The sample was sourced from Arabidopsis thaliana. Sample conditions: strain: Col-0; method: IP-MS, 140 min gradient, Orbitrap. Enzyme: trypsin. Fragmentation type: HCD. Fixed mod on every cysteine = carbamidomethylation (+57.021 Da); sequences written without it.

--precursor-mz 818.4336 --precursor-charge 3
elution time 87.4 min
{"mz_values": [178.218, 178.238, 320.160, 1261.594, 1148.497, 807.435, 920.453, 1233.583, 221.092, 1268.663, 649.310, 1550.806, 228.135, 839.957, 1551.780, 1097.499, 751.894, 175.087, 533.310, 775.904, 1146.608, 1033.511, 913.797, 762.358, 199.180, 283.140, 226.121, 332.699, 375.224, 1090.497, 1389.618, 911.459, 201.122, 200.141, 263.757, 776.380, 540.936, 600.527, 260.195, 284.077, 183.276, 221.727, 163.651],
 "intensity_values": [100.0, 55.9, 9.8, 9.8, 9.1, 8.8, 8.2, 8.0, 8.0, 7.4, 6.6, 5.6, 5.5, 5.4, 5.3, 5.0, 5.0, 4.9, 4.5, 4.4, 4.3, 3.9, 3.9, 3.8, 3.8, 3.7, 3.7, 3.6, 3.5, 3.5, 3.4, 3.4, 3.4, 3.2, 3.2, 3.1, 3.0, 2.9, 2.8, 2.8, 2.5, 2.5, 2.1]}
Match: YGVINLDKPANPSSHEVVAW[Oxidation]IK, probability 0.40
Neutral mass: 2452.279 Da
Annotated peaks: 221.092 -> b2 | 260.195 -> y2 | 320.160 -> b3 | 533.310 -> y4 | 775.904 -> y14++ | 839.957 -> y15++ | 911.459 -> b17++ | 1268.663 -> y11 | 1550.806 -> y14